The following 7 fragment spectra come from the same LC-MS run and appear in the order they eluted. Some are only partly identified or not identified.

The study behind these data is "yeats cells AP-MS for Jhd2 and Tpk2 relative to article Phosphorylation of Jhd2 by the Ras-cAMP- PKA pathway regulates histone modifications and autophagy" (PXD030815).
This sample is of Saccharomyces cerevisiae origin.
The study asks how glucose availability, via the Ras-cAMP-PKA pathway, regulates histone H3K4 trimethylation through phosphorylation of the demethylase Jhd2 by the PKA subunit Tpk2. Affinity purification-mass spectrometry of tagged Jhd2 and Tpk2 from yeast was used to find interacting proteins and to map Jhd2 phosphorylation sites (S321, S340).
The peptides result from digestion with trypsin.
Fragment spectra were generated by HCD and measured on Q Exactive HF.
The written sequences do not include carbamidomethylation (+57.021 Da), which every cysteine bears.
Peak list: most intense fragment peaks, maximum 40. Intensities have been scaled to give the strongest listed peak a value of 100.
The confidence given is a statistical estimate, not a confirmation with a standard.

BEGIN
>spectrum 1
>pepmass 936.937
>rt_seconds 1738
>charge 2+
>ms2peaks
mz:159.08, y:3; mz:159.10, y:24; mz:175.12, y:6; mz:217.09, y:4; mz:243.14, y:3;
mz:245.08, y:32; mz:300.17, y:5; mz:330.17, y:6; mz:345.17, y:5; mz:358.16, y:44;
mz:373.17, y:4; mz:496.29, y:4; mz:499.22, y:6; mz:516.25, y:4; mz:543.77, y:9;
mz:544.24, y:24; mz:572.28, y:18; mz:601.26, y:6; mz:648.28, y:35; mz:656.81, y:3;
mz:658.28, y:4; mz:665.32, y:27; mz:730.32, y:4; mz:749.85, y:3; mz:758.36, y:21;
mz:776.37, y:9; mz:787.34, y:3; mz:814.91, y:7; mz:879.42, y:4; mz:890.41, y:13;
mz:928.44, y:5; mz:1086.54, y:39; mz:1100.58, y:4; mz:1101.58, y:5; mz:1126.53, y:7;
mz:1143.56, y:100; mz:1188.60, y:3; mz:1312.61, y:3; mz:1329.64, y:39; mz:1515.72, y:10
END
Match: DEIWWGPVNKPCSER
Probability: 0.99
Fragment matches:
| m/z | ion |
|---|---|
| 243.14 | int NK |
| 300.17 | int IW |
| 330.17 | a3 |
| 345.17 | int WW-CO |
| 358.16 | b3 |
| 373.17 | int WW |
| 516.25 | a4 |
| 543.77 | y9++ |
| 544.24 | b4 |
| 572.28 | y10++ |
| 648.28 | y5 |
| 656.81 | y11-NH3++ |
| 665.32 | y11++ |
| 730.32 | b5 |
| 749.85 | y12-NH3++ |
| 758.36 | y12++ |
| 776.37 | y6 |
| 787.34 | b6 |
| 814.91 | y13++ |
| 879.42 | y14++ |
| 890.41 | y7 |
| 1086.54 | y9 |
| 1126.53 | y10-NH3 |
| 1143.56 | y10 |
| 1312.61 | y11-NH3 |
| 1329.64 | y11 |
| 1515.72 | y12 |

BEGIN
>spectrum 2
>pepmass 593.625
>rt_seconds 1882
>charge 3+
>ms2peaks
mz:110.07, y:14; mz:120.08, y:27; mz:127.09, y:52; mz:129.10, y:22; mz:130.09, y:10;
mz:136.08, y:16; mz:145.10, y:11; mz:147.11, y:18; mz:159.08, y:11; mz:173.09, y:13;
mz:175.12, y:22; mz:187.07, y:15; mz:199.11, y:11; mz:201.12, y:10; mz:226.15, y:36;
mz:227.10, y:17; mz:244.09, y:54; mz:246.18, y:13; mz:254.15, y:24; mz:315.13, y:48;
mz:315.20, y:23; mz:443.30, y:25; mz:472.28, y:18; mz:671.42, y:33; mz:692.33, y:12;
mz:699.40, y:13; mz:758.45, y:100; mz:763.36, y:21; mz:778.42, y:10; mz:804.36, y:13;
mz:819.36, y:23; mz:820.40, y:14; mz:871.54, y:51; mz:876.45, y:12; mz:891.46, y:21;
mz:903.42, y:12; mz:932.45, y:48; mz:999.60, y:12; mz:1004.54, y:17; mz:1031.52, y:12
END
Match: KATVDECVLADFDPAK
Probability: 0.90
Fragment matches:
| m/z | ion |
|---|---|
| 120.08 | Imm-F |
| 129.10 | y1-H2O |
| 130.09 | y1-NH3 |
| 147.11 | y1 |
| 201.12 | y2-NH3 |
| 315.20 | y3 |
| 692.33 | y6 |
| 763.36 | y7 |
| 804.36 | b7 |
| 876.45 | y8 |
| 903.42 | b8 |

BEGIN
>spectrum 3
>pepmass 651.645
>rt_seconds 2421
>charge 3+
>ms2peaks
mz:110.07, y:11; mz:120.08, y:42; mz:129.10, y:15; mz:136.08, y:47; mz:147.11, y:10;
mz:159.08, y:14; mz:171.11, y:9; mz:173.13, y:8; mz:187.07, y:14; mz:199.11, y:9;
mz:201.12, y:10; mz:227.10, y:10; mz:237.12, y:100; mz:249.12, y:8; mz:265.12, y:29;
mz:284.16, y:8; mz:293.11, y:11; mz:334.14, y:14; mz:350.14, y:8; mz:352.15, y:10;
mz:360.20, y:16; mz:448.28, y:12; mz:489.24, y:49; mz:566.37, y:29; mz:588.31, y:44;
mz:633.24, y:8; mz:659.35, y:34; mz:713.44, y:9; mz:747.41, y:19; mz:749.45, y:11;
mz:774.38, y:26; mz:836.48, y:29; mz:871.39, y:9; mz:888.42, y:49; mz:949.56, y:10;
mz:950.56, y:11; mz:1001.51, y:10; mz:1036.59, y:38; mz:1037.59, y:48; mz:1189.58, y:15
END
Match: GEYETAISTLNDAVEQGR
Probability: 0.99
Fragment matches:
| m/z | ion |
|---|---|
| 136.08 | Imm-Y |
| 159.08 | a2 |
| 187.07 | b2 |
| 350.14 | b3 |
| 360.20 | y3 |
| 489.24 | y4 |
| 588.31 | y5 |
| 659.35 | y6 |
| 774.38 | y7 |
| 871.39 | y8-NH3 |
| 888.42 | y8 |
| 1001.51 | y9 |
| 1189.58 | y11 |

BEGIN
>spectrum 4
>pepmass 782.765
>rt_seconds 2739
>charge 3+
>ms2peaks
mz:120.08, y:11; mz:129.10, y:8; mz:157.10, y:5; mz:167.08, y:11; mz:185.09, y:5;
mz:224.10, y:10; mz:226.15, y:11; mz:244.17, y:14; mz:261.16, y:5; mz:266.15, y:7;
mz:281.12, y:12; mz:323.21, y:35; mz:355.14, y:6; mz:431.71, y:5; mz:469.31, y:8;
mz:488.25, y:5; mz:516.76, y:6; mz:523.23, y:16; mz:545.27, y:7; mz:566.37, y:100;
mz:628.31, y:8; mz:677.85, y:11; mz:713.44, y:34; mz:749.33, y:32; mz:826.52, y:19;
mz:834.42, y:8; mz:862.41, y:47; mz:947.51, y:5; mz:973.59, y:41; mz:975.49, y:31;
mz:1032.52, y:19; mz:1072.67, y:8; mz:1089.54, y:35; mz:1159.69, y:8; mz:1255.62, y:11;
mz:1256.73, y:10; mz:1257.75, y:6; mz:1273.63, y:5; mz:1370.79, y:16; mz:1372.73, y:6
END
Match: LNIKPLTTRLFAGMSPEMAKK
Probability: 0.60
Fragment matches:
| m/z | ion |
|---|---|
| 120.08 | Imm-F |
| 129.10 | y1-H2O |
| 226.15 | b4-H2O++ |
| 323.21 | b3-H2O |
| 469.31 | b4 |
| 566.37 | b5 |
| 713.44 | b13++ |
| 834.42 | y15++ |

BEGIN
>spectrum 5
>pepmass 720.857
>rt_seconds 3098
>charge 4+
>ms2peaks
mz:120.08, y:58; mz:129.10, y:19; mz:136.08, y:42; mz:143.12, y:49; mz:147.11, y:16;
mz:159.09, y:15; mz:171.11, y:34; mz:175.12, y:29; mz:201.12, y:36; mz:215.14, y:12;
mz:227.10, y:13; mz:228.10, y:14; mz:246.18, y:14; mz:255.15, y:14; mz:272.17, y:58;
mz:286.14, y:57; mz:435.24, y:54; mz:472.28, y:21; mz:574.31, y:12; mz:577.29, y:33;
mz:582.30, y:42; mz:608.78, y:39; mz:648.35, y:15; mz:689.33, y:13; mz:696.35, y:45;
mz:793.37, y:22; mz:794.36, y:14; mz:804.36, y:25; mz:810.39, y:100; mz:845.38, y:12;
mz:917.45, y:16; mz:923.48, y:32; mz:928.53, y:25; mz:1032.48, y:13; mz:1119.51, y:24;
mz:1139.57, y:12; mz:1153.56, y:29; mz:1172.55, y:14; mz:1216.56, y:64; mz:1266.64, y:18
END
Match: GLDIPNVTHVINYDLPSDIDDYVHR
Probability: 0.90
Fragment matches:
| m/z | ion |
|---|---|
| 136.08 | Imm-Y |
| 143.12 | a2 |
| 171.11 | b2 |
| 175.12 | y1 |
| 286.14 | b3 |
| 574.31 | y4 |
| 608.78 | y10++ |
| 648.35 | int PNVTHV |
| 689.33 | y5 |
| 804.36 | y6 |
| 917.45 | y7 |
| 1032.48 | y8 |
| 1119.51 | y9 |
| 1216.56 | y10 |

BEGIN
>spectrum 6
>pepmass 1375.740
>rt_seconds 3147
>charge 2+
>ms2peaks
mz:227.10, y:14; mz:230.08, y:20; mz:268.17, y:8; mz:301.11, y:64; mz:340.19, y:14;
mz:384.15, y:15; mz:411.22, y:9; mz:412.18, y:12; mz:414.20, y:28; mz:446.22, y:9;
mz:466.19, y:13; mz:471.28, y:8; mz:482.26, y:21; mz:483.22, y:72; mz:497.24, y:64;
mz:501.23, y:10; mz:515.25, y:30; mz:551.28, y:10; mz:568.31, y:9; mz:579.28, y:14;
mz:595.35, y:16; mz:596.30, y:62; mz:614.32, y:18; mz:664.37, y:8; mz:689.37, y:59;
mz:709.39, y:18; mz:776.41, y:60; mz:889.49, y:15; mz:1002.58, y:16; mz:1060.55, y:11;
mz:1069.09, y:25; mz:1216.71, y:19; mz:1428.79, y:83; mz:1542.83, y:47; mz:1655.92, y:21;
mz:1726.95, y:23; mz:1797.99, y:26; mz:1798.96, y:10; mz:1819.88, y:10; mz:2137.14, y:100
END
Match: NDAITVPEIAALNPDTLLISPGPGHPK
Probability: 0.99
Fragment matches:
| m/z | ion |
|---|---|
| 227.10 | int PE |
| 230.08 | b2 |
| 301.11 | b3 |
| 340.19 | int PEI |
| 411.22 | int PEIA |
| 414.20 | b4 |
| 446.22 | int PGPGH |
| 482.26 | int PEIAA |
| 497.24 | b5-H2O |
| 515.25 | b5 |
| 596.30 | b6-H2O |
| 614.32 | b6 |
| 689.37 | y7 |
| 776.41 | y8 |
| 889.49 | y9 |
| 1002.58 | y10 |
| 1069.09 | y21++ |
| 1216.71 | y12 |
| 1428.79 | y14 |
| 1542.83 | y15 |
| 1655.92 | y16 |
| 1726.95 | y17 |
| 1797.99 | y18 |

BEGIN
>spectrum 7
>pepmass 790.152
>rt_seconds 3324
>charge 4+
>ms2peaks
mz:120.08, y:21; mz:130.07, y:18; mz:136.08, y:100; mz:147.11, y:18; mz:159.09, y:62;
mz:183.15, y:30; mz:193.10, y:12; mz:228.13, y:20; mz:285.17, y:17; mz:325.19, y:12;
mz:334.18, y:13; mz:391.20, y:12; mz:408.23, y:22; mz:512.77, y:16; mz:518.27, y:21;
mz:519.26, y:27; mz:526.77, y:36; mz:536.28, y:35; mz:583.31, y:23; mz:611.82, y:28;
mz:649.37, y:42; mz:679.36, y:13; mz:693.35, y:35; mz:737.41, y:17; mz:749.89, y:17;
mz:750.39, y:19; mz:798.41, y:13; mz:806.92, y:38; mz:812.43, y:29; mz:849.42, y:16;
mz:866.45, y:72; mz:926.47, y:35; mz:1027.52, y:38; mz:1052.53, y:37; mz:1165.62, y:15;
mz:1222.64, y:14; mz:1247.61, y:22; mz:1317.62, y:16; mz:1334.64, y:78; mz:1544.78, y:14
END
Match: QRPGQGLEWIGYINPGNGYTKYNEKFK
Probability: 0.90
Fragment matches:
| m/z | ion |
|---|---|
| 120.08 | Imm-F |
| 136.08 | Imm-Y |
| 147.11 | y1 |
| 159.09 | Imm-W |
| 228.13 | int IN |
| 285.17 | b2 |
| 325.19 | int INP |
| 334.18 | int IGY |
| 519.26 | int NEKF |
| 526.77 | b9++ |
| 583.31 | b10++ |
| 611.82 | b11++ |
| 693.35 | b12++ |
| 737.41 | b7 |
| 749.89 | b13++ |
| 750.39 | b13++ isotope |
| 798.41 | b14-NH3++ |
| 806.92 | b14++ |
| 849.42 | b8-NH3 |
| 866.45 | b8 |
| 1052.53 | b9 |
| 1165.62 | b10 |
| 1222.64 | b11 |